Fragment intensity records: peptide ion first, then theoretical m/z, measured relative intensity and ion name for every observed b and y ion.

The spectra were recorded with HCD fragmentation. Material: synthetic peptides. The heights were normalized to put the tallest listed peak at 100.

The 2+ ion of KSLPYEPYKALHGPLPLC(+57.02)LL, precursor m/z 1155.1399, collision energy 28
329.22 15 b3
405.22 14 y3
589.33 8 b5
615.35 98 y5
718.38 53 b6
796.46 6 y14(2+)
825.49 9 y7
847.97 25 b15(2+)
882.51 43 y8
896.49 14 b16(2+)
953.04 40 b17(2+)
978.49 8 b8
991.03 100 y17(2+)
1019.57 32 y9
1033.05 51 b18(2+)
1047.58 35 y18(2+)
1089.59 81 b19(2+)
1091.09 28 y19(2+)
1106.59 9 b9
1132.65 10 y10
1177.63 6 b10
1203.69 10 y11
1290.71 13 b11
1427.77 20 b12
1591.90 11 y14

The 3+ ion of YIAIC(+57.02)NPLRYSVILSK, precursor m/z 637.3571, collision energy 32
147.11 19 y1
234.14 30 y2
277.15 33 b2
347.23 22 y3
348.19 12 b3
460.31 6 y4
645.38 6 y11(2+)
725.40 23 y12(2+)
781.94 18 y13(2+)
809.48 4 y7
817.46 100 y14(2+)
874.00 9 y15(2+)

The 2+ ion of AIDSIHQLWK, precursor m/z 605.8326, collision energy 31
147.11 40 y1
185.13 55 b2
300.16 23 b3
333.19 41 y2
356.20 11 y5(2+)
383.20 1 b7(2+)
387.19 25 b4
412.74 6 y6(2+)
439.74 1 b8(2+)
446.28 18 y3
456.26 23 y7(2+)
500.27 2 b5
513.77 61 y8(2+)
532.78 1 b9(2+)
570.31 28 y9(2+)
574.33 28 y4
637.33 11 b6
711.39 67 y5
765.39 23 b7
824.48 14 y6
878.47 25 b8
911.51 27 y7
1026.54 100 y8
1064.55 6 b9
1139.62 2 y9

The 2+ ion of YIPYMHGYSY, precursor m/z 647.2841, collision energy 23
182.08 8 y1
269.11 4 y2
277.15 20 b2
489.20 1 y4
509.21 100 y8(2+)
565.75 1 y9(2+)
626.26 2 y5
757.30 2 y6
862.39 1 b7
920.36 2 y7
1017.41 75 y8
1025.45 1 b8
1112.49 2 b9
1130.50 1 y9

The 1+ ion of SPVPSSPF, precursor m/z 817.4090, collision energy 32
166.09 2 y1
185.09 28 b2
263.14 100 y2
284.16 21 b3
350.17 36 y3
381.21 6 b4
437.20 2 y4
468.25 4 b5
534.26 58 y5
555.28 7 b6
633.32 3 y6
652.33 1 b7
730.38 1 y7